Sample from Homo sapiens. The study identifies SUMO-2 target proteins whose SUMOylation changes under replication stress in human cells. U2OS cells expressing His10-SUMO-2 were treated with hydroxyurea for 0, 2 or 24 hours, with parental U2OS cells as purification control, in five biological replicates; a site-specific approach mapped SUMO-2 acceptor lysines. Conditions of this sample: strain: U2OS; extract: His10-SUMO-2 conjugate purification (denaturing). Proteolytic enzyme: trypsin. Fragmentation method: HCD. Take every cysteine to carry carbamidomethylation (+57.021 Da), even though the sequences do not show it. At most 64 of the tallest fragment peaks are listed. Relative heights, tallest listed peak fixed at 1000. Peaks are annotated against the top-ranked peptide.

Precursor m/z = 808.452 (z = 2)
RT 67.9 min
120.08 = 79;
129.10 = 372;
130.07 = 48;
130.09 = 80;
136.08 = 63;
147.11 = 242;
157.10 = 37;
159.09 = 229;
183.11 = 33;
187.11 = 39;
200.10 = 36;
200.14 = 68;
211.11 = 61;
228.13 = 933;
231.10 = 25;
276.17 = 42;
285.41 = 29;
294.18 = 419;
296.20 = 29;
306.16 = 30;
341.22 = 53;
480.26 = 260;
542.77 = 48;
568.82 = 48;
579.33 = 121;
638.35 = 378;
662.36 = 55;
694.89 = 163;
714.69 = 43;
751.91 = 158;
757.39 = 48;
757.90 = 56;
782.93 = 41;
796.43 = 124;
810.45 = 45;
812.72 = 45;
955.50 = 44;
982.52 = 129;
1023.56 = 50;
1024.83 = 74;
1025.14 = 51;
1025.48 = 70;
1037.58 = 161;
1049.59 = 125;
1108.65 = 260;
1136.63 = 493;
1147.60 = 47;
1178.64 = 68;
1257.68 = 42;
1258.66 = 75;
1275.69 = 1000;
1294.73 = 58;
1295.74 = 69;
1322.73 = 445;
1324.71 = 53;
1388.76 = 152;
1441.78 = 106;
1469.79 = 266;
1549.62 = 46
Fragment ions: y1 = 147.11, y2 = 294.18, y3 = 480.26, y4 = 579.33, y8 = 1049.59, y9 = 1178.64, y10 = 1275.69, y10(2+) = 638.35, y11 = 1388.76, y11(2+) = 694.89, y12(2+) = 751.91, b2 = 228.13, b3 = 341.22, b7 = 810.45, b9 = 1037.58, b10 = 1136.63, b10(2+) = 568.82, b11 = 1322.73, b12 = 1469.79, y1-H2O = 129.10, y1-NH3 = 130.09, y2-H2O = 276.17, y10-H2O = 1257.68, y10-NH3 = 1258.66, b2-NH3 = 211.11, a2 = 200.14, a10 = 1108.65, a11 = 1294.73, imm F = 120.08, imm W = 159.09, a11+i = 1295.74
Likeliest peptide: INLPESRVQVWFK (0.99)
PTMs: none | Chemical formula: C76H118N20O19 | Bonds covered: 10 of 12 | Observed mass: 1614.889 Da